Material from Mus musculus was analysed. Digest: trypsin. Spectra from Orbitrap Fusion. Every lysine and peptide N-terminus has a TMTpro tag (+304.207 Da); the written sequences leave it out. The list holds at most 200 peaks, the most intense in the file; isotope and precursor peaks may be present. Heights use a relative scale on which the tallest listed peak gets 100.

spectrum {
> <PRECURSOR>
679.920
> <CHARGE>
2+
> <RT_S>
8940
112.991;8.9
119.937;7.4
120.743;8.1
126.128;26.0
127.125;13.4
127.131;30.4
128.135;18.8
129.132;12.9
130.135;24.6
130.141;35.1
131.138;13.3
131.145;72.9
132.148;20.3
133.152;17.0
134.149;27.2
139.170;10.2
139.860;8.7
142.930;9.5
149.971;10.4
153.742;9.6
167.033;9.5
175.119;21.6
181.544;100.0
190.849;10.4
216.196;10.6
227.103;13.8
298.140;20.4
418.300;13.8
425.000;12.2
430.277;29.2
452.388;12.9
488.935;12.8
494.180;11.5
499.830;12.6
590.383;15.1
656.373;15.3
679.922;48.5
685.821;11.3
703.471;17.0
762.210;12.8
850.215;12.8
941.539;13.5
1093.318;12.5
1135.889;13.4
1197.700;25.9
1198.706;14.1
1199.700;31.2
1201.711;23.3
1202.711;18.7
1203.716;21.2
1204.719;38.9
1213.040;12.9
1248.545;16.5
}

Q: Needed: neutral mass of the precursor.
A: Neutral mass = 2 × (m/z − 1.00728) = 1357.825 Da.

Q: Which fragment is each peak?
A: 175.119 is y1 +R, 430.277 is y4 +ALA, 656.373 is y6 +PE, 941.539 is y9 +ATI, 418.300 is b1 +L, 590.383 is b3 +AT, 703.471 is b4 +I, 679.922 is precursor++, 126.128 is reporter ion, 127.125 is reporter ion, 127.131 is reporter ion, 128.135 is reporter ion, 129.132 is reporter ion, 130.135 is reporter ion, 130.141 is reporter ion, 131.138 is reporter ion, 131.145 is reporter ion, 132.148 is reporter ion, 133.152 is reporter ion, 134.149 is reporter ion

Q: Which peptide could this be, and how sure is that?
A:
1. LATIPEALAR, 98%

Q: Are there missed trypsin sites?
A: None.

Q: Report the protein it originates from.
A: Galactose-3-O-sulfotransferase 3 (Gal3st3, P61315), residues 276 to 285.

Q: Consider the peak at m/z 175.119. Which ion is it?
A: The ion observed at m/z 175.119 is y1. It represents the last residue (R), charge 1+.